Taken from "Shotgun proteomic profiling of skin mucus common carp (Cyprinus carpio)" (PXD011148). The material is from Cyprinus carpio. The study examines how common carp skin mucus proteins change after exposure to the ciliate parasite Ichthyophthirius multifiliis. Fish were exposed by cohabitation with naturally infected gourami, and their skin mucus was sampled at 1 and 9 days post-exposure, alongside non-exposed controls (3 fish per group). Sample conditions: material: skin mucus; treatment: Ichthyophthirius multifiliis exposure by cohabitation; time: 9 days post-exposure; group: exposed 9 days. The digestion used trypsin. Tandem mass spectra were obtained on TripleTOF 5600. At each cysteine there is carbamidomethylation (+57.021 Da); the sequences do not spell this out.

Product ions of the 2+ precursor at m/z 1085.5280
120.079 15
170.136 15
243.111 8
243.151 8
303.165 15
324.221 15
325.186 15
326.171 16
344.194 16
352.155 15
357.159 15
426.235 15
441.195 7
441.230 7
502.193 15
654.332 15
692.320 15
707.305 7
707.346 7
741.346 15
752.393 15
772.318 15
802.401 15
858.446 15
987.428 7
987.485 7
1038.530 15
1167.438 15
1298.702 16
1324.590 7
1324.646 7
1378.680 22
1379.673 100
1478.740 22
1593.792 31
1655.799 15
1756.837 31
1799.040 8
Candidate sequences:
* VDAQYDVPFVYAEVNADVR - 90%
Chemical formula: C98H144N24O32 | Monoisotopic mass: 2169.0378 Da | Explained intensity: 37% | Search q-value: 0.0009 | Observed mass: 2169.041 Da
Assignments: y(12) 1379.673; y(14) 1593.792; y(15) 1756.837; y(13) 1478.740; internal-VPF 344.194; immonium F 120.079; y(7) 802.401